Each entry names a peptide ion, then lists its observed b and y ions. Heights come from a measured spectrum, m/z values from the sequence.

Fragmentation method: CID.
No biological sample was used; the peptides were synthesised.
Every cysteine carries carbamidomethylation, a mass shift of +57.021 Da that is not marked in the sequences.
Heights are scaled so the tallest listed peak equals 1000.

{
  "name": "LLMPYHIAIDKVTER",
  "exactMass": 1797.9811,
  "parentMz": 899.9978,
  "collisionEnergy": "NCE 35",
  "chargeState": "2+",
  "masses": [304.162, 358.216, 405.209, 430.745, 434.741, 455.269, 466.264, 470.260, 504.278, 522.806, 584.315, 591.336, 618.332, 632.373, 648.363, 672.867, 721.394, 747.400, 748.421, 755.391, 786.914, 843.456, 860.484, 868.475, 931.521, 939.512, 1044.605, 1052.596, 1167.623, 1181.664, 1295.718, 1344.727, 1394.786, 1441.780, 1495.834, 1572.820, 1624.877],
  "heights": [4, 3, 19, 1, 1, 2, 2, 1, 18, 8, 2, 76, 6, 230, 1, 22, 1000, 87, 38, 66, 369, 41, 89, 100, 340, 31, 182, 33, 103, 102, 8, 22, 4, 112, 1, 10, 15],
  "assignment": ["y2", "b3", "y3", "y7^2", "b7^2", "b4", "y8^2", "b8^2", "y4", "y9^2", "b10^2", "y10^2", "b5", "y5", "b11^2", "y11^2", "y12^2", "y6", "b13^2", "b6", "y13^2", "y14^2", "y7", "b7", "y8", "b8", "y9", "b9", "b10", "y10", "b11", "y11", "b12", "y12", "b13", "y13", "b14"]
}

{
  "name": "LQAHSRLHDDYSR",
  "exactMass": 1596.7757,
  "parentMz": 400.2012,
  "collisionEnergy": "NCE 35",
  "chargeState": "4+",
  "masses": [131.579, 175.119, 213.111, 242.150, 262.151, 269.143, 269.493, 270.624, 302.475, 313.187, 315.179, 328.138, 347.193, 353.521, 354.509, 383.520, 391.863, 425.214, 429.206, 446.218, 452.885, 453.209, 472.265, 475.229, 495.571, 529.778, 531.260, 537.278, 540.241, 574.776, 587.292, 643.305, 655.268, 668.823, 678.824, 693.379, 712.339, 792.327, 806.463, 905.411],
  "heights": [18, 5, 2, 64, 17, 1, 1, 1, 2, 5, 8, 11, 1, 25, 7, 19, 452, 47, 77, 1, 1000, 1000, 32, 2, 246, 3, 5, 1, 21, 37, 7, 18, 12, 1, 1, 1, 1, 1, 1, 1],
  "assignment": ["y2^2", "y1", "y3^2", "b2", "y2", "b5^2", "b7^3", "y4^2", "y7^3", "b3", "b8^3", "y5^2", "b6^2", "b9^3", "y8^3", "y9^3", "b10^3", "y3", "y10^3", "b11^3", "y11^3", "y7^2", "b8^2", "b12^3", "y12^3", "b9^2", "y8^2", "b5", "y4", "y9^2", "b10^2", "y10^2", "y5", "b11^2", "y11^2", "b6", "b12^2", "y6", "b7", "y7"]
}

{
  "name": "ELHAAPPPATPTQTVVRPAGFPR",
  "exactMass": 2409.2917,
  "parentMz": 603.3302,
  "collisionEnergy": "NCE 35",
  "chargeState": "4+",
  "masses": [175.119, 210.124, 226.119, 238.634, 243.134, 272.172, 300.512, 310.164, 333.535, 358.690, 367.217, 380.193, 400.730, 407.216, 419.240, 442.735, 443.586, 450.264, 451.230, 475.937, 476.262, 493.259, 499.798, 509.619, 522.267, 533.298, 541.785, 547.299, 550.322, 565.649, 592.309, 598.000, 614.352, 619.320, 630.351, 644.352, 645.686, 654.030, 656.338, 664.875, 706.862, 713.402, 713.716, 716.373, 723.396, 756.396, 761.090, 763.926, 799.444, 800.453, 805.930, 813.425, 847.970, 883.981, 884.462, 896.497, 899.521, 932.507, 945.023, 980.542, 985.510, 996.537, 1082.563, 1099.637],
  "heights": [9, 1, 2, 1, 5, 2, 5, 49, 1, 289, 2, 29, 10, 77, 2, 152, 10, 35, 32, 609, 609, 469, 17, 227, 105, 32, 15, 6, 44, 51, 77, 7, 44, 87, 77, 22, 9, 7, 22, 128, 22, 1000, 1000, 28, 19, 29, 8, 238, 130, 22, 12, 2, 266, 5, 86, 7, 1, 1, 6, 1, 113, 1, 1, 1],
  "assignment": ["y1", "y3^2", "b4^2", "y4^2", "b2", "y2", "y8^3", "b6^2", "y9^3", "b7^2", "y10^3", "b3", "y7^2", "b8^2", "y3", "b9^2", "y12^3", "y8^2", "b4", "y13^3", "y4", "b10^2", "y9^2", "y14^3", "b5", "y15^3", "b11^2", "y5", "y10^2", "y16^3", "b12^2", "y17^3", "y11^2", "b6", "y18^3", "y6", "b19^3", "y19^3", "b13^2", "y12^2", "b14^2", "y13^2", "b21^3", "b7", "y21^3", "b15^2", "y22^3", "y14^2", "y15^2", "y7", "b16^2", "b8", "y16^2", "b17^2", "b9", "y17^2", "y8", "b18^2", "y18^2", "y19^2", "b10", "b20^2", "b11", "y10"]
}

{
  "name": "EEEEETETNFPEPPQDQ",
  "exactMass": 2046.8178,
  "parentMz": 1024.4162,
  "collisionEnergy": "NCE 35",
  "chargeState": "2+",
  "masses": [388.135, 390.162, 487.215, 517.178, 584.267, 646.220, 713.310, 747.268, 810.363, 876.310, 957.431, 977.358, 1071.474, 1091.401, 1172.522, 1238.469, 1301.564, 1335.522, 1402.612, 1464.565, 1531.655, 1561.618, 1658.670, 1660.697, 1786.729, 1901.756, 1918.782],
  "heights": [22, 8, 31, 20, 1000, 94, 24, 63, 934, 407, 794, 137, 182, 447, 670, 803, 94, 19, 144, 712, 33, 5, 5, 13, 19, 5, 4],
  "assignment": ["b3", "y3", "y4", "b4", "y5", "b5", "y6", "b6", "y7", "b7", "y8", "b8", "y9", "b9", "y10", "b10", "y11", "b11", "y12", "b12", "y13", "b13", "b14", "y14", "b15", "b16", "y16"]
}